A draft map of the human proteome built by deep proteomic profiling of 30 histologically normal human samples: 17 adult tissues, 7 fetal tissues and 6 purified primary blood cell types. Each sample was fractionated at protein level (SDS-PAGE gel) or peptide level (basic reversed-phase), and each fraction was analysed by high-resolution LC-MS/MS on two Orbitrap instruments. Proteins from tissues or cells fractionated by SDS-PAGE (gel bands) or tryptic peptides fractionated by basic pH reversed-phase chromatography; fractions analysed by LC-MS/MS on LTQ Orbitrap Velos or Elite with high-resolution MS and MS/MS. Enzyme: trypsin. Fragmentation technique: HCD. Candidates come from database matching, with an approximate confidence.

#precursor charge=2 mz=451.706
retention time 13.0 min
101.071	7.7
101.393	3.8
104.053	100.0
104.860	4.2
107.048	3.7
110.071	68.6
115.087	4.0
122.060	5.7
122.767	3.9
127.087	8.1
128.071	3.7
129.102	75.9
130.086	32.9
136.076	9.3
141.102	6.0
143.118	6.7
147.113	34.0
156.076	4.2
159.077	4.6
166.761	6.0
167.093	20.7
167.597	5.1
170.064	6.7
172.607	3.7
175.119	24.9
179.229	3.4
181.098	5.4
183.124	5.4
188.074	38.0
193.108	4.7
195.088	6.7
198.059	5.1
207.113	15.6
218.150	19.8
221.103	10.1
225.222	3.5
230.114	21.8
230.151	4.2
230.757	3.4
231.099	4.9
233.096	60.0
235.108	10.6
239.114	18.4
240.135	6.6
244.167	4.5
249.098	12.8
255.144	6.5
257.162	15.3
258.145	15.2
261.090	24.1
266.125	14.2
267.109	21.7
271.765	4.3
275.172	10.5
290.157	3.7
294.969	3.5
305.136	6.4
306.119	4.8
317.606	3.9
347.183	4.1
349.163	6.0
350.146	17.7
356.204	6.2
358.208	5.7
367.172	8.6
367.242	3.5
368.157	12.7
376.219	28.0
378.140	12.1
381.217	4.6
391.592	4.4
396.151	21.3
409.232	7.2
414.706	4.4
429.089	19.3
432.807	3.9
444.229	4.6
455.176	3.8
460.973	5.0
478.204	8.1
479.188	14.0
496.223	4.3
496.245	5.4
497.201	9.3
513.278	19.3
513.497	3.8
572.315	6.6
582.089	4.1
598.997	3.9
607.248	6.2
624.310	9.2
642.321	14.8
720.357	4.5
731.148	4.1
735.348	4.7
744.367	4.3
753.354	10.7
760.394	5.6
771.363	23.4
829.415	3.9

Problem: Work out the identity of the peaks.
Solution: 147.113 is y1 +K, 275.172 is y2 +Q, 376.219 is y3 +T, 513.278 is y4 +H, 642.321 is y5 +E, 771.363 is y6 +E, 261.090 is b2 +ME, 129.102 is y1-H2O, 130.086 is y1-NH3, 257.162 is y2-H2O, 258.145 is y2-NH3, 358.208 is y3-H2O, 624.310 is y5-H2O, 753.354 is y6-H2O, 233.096 is a2, 349.163 is internal-HTQ-H2O, 350.146 is internal-EHT-H2O, 367.172 is internal-HTQ, 368.157 is internal-EHT, 378.140 is internal-EEH-H2O, 396.151 is internal-EEH, 497.201 is internal-EEHT, 101.071 is imm Q, 104.053 is imm M, 110.071 is imm H

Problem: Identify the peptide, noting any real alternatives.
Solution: MEEHTQK (0.99)

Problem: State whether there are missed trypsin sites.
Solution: No site was missed.

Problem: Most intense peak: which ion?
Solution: mz=104.053; ion=imm M; description=the immonium ion of methionine

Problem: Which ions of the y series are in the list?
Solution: y1, y2, y3, y4, y5 and y6.